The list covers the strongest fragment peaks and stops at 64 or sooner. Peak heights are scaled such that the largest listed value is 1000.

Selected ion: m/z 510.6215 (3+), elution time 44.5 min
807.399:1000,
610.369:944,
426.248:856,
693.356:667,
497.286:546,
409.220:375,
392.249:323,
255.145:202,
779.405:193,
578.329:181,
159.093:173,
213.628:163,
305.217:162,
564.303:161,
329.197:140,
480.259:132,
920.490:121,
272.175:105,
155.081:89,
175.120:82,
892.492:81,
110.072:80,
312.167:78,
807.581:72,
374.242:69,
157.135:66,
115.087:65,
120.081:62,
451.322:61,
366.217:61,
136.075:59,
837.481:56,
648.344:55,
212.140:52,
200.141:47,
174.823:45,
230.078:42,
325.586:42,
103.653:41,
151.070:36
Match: (tmtpro)-SWDNILAPGPR (99%)
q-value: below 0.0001 | Protein match: Apical junction component 1 homolog (Ajm1, A2AJA9) | Position in protein: 448-458 | Neutral mass: 1528.843 Da | Order not shown by the fragments: none
Peak identities:
175.12: y1
272.18: y2
329.20: y3
426.25: y4
213.63: y4²⁺
497.29: y5
610.37: y6
392.25: b1
578.33: b2
693.36: b3
807.40: b4
920.49: b5
255.15: y2-NH3
312.17: y3-NH3
409.22: y4-NH3
480.26: y5-NH3
779.41: a4
892.49: a5
155.08: PG internal
230.08: DN internal
159.09: imm W
305.22: whole tag

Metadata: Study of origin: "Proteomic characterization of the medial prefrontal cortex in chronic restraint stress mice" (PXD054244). The analysed material came from Mus musculus. Experimental condition: material: medial prefrontal cortex. The sample was digested using trypsin. Which instrument? Orbitrap Fusion Lumos.